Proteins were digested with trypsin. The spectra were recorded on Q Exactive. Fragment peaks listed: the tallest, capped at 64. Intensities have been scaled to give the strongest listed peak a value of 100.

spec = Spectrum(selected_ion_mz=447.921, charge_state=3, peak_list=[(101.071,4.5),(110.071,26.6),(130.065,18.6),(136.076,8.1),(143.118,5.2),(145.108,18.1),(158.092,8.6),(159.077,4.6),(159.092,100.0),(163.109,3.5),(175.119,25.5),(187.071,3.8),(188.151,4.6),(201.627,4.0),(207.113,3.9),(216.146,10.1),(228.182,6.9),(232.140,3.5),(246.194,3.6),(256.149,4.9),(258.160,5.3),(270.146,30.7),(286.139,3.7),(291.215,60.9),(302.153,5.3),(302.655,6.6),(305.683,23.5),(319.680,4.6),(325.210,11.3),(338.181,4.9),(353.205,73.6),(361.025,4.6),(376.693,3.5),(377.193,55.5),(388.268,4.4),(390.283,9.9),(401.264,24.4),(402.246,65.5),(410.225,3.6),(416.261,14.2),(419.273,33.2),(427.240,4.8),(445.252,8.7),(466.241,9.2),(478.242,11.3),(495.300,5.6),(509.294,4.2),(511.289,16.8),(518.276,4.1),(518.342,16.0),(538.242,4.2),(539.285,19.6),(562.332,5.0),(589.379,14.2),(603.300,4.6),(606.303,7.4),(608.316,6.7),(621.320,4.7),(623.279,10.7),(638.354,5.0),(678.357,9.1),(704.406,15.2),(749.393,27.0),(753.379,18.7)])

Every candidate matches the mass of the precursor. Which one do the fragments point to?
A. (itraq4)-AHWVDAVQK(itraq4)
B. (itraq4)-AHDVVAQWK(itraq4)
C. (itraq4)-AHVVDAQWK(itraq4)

Choose A, (itraq4)-AHWVDAVQK(itraq4).

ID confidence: very high, 99%
Peak identities: 101.071 (imm(Q)) | 110.071 (imm(H)) | 145.108 (whole tag) | 159.077 (int(DA-CO)) | 159.092 (imm(W)) | 187.071 (int(DA)) | 188.151 (a1) | 201.627 (y2-NH3++) | 216.146 (b1) | 270.146 (b3++) | 286.139 (int(VDA)) | 291.215 (y1) | 319.680 (b4++) | 325.210 (a2) | 353.205 (b2) | 377.193 (b5++) | 401.264 (y2-H2O) | 419.273 (y2) | 511.289 (a3) | 518.342 (y3) | 538.242 (int(HWVD)) | 539.285 (b3) | 589.379 (y4) | 638.354 (b4) | 704.406 (y5) | 753.379 (b5)